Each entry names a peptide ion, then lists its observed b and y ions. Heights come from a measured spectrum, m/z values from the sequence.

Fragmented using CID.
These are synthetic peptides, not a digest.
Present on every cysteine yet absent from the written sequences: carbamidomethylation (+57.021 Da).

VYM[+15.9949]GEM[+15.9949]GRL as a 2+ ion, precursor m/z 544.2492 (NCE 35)
263.14|21% b2;
288.20|2% y2;
311.15|2% y5²⁺;
345.22|14% y3;
410.17|33% b3;
413.18|94% y7²⁺;
467.20|3% b4;
478.70|51% b8²⁺;
492.26|17% y4;
494.71|70% y8²⁺;
596.24|6% b5;
621.30|8% y5;
678.32|100% y6;
743.27|7% b6;
800.30|1% b7;
825.36|85% y7;
988.42|3% y8

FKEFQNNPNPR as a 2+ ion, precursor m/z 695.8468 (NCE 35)
272.17|16% y2;
276.17|17% b2;
340.67|1% b5²⁺;
386.21|5% y3;
405.21|24% b3;
420.21|3% y7²⁺;
483.27|91% y4;
552.28|13% b4;
558.27|2% y9²⁺;
597.31|40% y5;
608.79|2% b10²⁺;
622.31|42% y10²⁺;
680.34|10% b5;
711.35|36% y6;
794.38|12% b6;
839.41|41% y7;
908.43|25% b7;
986.48|64% y8;
1005.48|3% b8;
1115.52|100% y9;
1119.52|17% b9;
1216.57|2% b10

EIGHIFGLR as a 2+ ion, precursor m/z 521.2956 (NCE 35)
175.12|24% y1;
243.13|5% b2;
275.65|2% b5²⁺;
288.20|7% y2;
300.16|2% b3;
303.19|5% y5²⁺;
345.22|25% y3;
349.19|1% b6²⁺;
371.72|27% y6²⁺;
377.70|4% b7²⁺;
400.23|78% y7²⁺;
434.24|4% b8²⁺;
437.21|15% b4;
456.77|37% y8²⁺;
492.29|100% y4;
550.30|18% b5;
605.38|59% y5;
697.37|5% b6;
742.44|6% y6;
754.39|3% b7;
799.46|33% y7;
867.47|11% b8;
912.54|1% y8

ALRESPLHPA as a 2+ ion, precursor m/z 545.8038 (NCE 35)
187.11|34% y2;
324.17|4% y3;
452.75|100% b8²⁺;
453.74|2% y8²⁺;
470.27|3% b4;
501.28|7% b9²⁺;
510.29|5% y9²⁺;
534.30|2% y5;
557.30|2% b5;
621.34|2% y6;
767.44|43% b7;
904.50|88% b8;
906.48|2% y8

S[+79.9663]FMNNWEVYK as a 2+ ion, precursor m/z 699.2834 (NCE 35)
310.18|74% y2;
315.07|14% b2;
362.69|3% y5²⁺;
409.24|35% y3;
446.11|52% b3;
476.73|10% y7²⁺;
538.29|58% y4;
542.25|24% y8²⁺;
560.16|13% b4;
615.78|22% y9²⁺;
674.20|29% b5;
724.37|36% y5;
838.41|26% y6;
860.28|18% b6;
952.45|100% y7;
989.32|9% b7;
1083.49|30% y8;
1088.39|12% b8;
1230.56|1% y9;
1251.45|15% b9

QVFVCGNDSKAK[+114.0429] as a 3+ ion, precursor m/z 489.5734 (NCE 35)
166.60|1% y2²⁺;
228.13|10% b2;
261.16|27% y1;
274.16|13% y4²⁺;
332.19|54% y2;
375.20|8% b3;
388.70|25% y6²⁺;
417.21|95% y7²⁺;
460.29|44% y3;
474.27|27% b4;
497.22|86% y8²⁺;
546.76|47% y9²⁺;
547.32|98% y4;
568.26|3% b10²⁺;
603.78|10% b11²⁺;
620.29|100% y10²⁺;
634.30|19% b5;
662.35|59% y5;
669.83|3% y11²⁺;
691.32|8% b6;
776.39|9% y6;
805.37|3% b7;
833.41|15% y7;
920.39|2% b8;
993.44|1% y8

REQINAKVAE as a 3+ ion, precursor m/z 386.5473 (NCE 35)
148.06|16% y1;
207.61|6% b3²⁺;
219.10|10% y2;
259.15|2% y5²⁺;
264.15|37% b4²⁺;
286.15|20% b2;
316.17|45% y6²⁺;
318.17|6% y3;
321.17|41% b5²⁺;
356.69|31% b6²⁺;
372.72|16% y7²⁺;
414.21|100% b3;
420.74|4% b7²⁺;
436.75|2% y8²⁺;
446.26|22% y4;
470.27|22% b8²⁺;
501.27|2% y9²⁺;
505.79|49% b9²⁺;
517.30|57% y5;
527.29|35% b4;
631.34|71% y6;
641.34|4% b5;
712.37|4% b6

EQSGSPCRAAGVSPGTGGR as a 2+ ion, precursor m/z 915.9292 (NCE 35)
289.16|1% y3;
390.21|2% y4;
447.23|2% y5;
465.24|2% y11²⁺;
543.29|3% y12²⁺;
544.28|17% y6;
586.25|1% b6;
623.31|1% y13²⁺;
631.32|24% y7;
644.29|1% b13²⁺;
671.84|11% y14²⁺;
715.35|6% y15²⁺;
730.38|4% y8;
743.86|9% y16²⁺;
771.85|1% b16²⁺;
787.41|28% y9;
800.36|2% b17²⁺;
828.87|3% b18²⁺;
851.41|100% y18²⁺;
858.44|22% y10;
902.38|6% b8;
929.48|17% y11;
973.42|3% b9;
1044.45|11% b10;
1101.47|4% b11;
1200.54|20% b12;
1287.57|21% b13;
1441.65|2% b15;
1656.74|7% b18

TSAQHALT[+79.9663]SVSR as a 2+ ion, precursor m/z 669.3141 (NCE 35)
260.12|2% b3;
262.15|26% y2;
355.19|2% b7²⁺;
361.22|11% y3;
388.18|13% b4;
407.20|1% y7²⁺;
448.25|100% y4;
475.73|16% y8²⁺;
489.21|4% b9²⁺;
525.24|27% b5;
539.76|6% y9²⁺;
575.27|37% y10²⁺;
582.26|4% b11²⁺;
596.28|31% b6;
618.79|17% y11²⁺;
629.27|45% y5;
709.36|31% b7;
742.35|9% y6;
813.39|35% y7;
890.38|5% b8;
950.45|38% y8;
977.41|4% b9;
1076.48|10% b10;
1163.51|1% b11

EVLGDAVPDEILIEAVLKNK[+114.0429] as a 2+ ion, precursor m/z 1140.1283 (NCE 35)
399.22|1% b4;
503.29|3% y3;
514.25|1% b5;
585.29|4% b6;
616.38|5% y4;
684.36|12% b7;
715.45|2% y5;
786.48|4% y6;
798.45|4% y13²⁺;
883.51|1% y15²⁺;
915.53|10% y7;
941.02|1% y16²⁺;
969.53|4% y17²⁺;
1025.48|3% b10;
1028.61|7% y8;
1251.65|1% b12;
1254.78|3% y10;
1364.73|2% b13;
1383.82|3% y11;
1498.85|1% y12;
1595.90|100% y13;
1663.88|1% b16;
1694.97|6% y14;
1766.01|2% y15

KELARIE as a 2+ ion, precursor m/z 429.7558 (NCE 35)
148.06|2% y1;
258.14|4% b2;
261.14|2% y2;
299.69|2% b5²⁺;
356.23|9% b6²⁺;
365.71|3% y6²⁺;
371.23|4% b3;
417.25|5% y3;
488.28|16% y4;
598.37|2% b5;
601.37|71% y5;
711.45|2% b6;
730.41|100% y6

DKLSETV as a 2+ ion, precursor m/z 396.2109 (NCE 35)
118.09|7% y1;
219.13|13% y2;
244.13|22% b2;
287.15|2% b5²⁺;
337.67|23% b6²⁺;
338.70|100% y6²⁺;
348.18|18% y3;
357.21|45% b3;
435.21|7% y4;
444.25|22% b4;
548.29|54% y5;
573.29|17% b5;
674.34|35% b6;
676.39|2% y6